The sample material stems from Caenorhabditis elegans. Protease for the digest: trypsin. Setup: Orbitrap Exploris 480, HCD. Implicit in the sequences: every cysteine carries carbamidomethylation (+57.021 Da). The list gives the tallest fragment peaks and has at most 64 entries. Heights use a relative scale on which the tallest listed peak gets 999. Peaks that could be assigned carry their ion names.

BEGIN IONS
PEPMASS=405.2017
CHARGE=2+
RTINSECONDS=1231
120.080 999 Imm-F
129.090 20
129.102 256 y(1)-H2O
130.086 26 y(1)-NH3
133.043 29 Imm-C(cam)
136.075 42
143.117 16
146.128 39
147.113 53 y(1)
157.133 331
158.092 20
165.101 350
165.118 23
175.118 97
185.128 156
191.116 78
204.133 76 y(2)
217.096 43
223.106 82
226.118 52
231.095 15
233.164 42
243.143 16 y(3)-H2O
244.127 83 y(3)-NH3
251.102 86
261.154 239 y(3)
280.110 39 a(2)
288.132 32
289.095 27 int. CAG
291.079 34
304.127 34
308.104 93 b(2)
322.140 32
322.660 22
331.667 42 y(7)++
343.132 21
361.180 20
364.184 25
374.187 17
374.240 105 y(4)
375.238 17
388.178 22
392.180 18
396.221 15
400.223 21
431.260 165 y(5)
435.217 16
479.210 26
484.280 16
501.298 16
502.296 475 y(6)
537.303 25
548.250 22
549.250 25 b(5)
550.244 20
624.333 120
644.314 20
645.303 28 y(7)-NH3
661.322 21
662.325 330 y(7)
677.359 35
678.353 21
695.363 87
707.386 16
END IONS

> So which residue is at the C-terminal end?
Lysine, i.e. K.

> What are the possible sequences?
FCAGLGGK (near certain)

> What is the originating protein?
V-type proton ATPase subunit (vha-16, Q95YD5), residues 193 to 200.

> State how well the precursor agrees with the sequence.
Referenced to the computed m/z of 405.2024, the error is -1.6 ppm.